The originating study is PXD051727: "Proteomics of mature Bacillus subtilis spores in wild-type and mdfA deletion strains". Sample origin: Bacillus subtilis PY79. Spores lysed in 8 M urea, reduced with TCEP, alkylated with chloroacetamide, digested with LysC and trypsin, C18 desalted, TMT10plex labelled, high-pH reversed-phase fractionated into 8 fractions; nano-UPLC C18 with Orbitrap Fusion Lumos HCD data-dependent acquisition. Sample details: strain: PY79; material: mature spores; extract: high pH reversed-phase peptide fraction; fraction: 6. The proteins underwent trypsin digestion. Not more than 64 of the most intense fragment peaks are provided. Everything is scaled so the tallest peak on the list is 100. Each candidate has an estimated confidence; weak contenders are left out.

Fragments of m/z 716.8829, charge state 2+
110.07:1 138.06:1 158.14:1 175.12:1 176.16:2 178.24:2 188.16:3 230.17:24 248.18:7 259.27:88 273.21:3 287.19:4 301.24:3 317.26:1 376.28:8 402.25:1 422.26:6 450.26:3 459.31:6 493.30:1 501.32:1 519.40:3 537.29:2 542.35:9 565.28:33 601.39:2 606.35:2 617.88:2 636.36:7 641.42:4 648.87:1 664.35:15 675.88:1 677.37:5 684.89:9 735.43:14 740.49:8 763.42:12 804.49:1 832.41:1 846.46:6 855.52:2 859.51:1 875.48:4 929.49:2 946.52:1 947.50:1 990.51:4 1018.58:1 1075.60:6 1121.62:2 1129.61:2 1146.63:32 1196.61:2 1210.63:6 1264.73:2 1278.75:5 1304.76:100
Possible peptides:
#1 [TMT6plex]-GYDVVM[Oxidation]M[Oxidation]K[TMT6plex] | 99%
PTMs: a TMT 6/10/11-plex tag on the N-terminus, oxidation on M6, oxidation on M7 and a TMT 6/10/11-plex tag on K8 | Chemical formula: C57[13C]8H107N11[15N]2O18S2 | Calculated monoisotopic mass: 1431.7508 Da | Bond coverage: 6 of 7 | From protein: UPF0180 protein YkuS (ykuS, O34783) | Position in protein: 22-29 | Protein's organism: Bacillus subtilis | Order not fixed by the main ion series: none
Assigned peaks:
mz,ion
230.17,cleaved tag
287.19,b(1)
376.28,y(1)
422.26,a(2)
450.26,b(2)
459.31,y(2)-64
537.29,a(3)
565.28,b(3)
606.35,y(3)-64
636.36,a(4)
664.35,b(4)
684.89,prec-64^2
735.43,a(5)
763.42,b(5)
804.49,y(5)-64
846.46,b(6)-64